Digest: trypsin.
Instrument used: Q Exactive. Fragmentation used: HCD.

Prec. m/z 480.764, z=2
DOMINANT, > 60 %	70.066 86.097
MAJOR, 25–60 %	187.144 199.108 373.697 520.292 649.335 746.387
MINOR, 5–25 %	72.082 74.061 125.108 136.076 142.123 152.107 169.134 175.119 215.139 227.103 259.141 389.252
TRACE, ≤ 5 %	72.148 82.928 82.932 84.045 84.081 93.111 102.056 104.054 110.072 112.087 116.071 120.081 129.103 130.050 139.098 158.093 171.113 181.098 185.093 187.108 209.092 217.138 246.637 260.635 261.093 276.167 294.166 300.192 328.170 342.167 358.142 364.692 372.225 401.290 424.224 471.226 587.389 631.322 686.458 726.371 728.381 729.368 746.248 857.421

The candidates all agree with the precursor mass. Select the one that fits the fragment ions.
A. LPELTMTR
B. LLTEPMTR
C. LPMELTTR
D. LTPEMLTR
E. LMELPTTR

D, LTPEMLTR. Matching b and y ions: 3 for A, 3 for B, 4 for C, 9 for D and 3 for E.

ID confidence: 99%
Ions assigned:
* 70.066 = imm. P
* 74.061 = imm. T
* 84.045 = imm. E-H2O
* 86.097 = imm. L/I
* 102.056 = imm. E
* 104.054 = imm. M
* 112.087 = imm. R-NH3
* 158.093 = y1-NH3
* 171.113 = internal TP-CO
* 175.119 = y1
* 181.098 = internal TP-H2O
* 187.144 = a2
* 199.108 = internal TP
* 209.092 = internal PE-H2O
* 215.139 = b2
* 227.103 = internal PE
* 259.141 = y2-NH3
* 261.093 = internal EM
* 276.167 = y2
* 358.142 = internal PEM
* 364.692 = y6-H2O++
* 372.225 = y3-NH3
* 373.697 = y6++
* 389.252 = y3
* 424.224 = y7++
* 471.226 = internal PEML
* 520.292 = y4
* 631.322 = y5-H2O
* 649.335 = y5
* 728.381 = y6-H2O
* 729.368 = y6-NH3
* 746.387 = y6